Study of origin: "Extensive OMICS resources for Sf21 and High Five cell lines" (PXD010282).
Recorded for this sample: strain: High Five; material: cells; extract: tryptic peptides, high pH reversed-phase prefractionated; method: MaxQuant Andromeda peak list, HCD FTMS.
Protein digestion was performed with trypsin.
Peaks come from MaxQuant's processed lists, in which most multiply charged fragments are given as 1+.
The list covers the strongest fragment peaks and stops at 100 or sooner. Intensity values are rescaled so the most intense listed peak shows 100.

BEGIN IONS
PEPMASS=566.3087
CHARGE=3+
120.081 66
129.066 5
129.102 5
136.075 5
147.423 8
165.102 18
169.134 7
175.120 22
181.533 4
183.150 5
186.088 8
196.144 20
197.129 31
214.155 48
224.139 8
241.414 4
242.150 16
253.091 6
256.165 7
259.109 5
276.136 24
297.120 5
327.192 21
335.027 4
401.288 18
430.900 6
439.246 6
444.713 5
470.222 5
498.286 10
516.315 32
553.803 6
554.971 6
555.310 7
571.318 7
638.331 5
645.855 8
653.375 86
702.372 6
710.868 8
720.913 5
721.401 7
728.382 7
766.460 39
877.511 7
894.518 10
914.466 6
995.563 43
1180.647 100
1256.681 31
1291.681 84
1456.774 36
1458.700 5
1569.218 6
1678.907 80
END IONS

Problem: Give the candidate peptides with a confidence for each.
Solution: QIFQGQTQIHDILR, secure, 99%

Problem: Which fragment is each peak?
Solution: 175.120: y1 | 401.288: y3 | 516.315: y4 | 653.375: y5 | 327.192: y5²⁺ | 766.460: y6 | 894.518: y7 | 995.563: y8 | 498.286: y8²⁺ | 1180.647: y10 | 242.150: b2 | 439.246: y7-NH3²⁺ | 553.803: y9-NH3²⁺ | 1291.681: y11-NH3 | 645.855: y11-H2O²⁺ | 224.139: b2-H2O | 214.155: a2 | 186.088: QG internal | 276.136: FQ internal | 120.081: imm. F

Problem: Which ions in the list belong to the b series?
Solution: b2.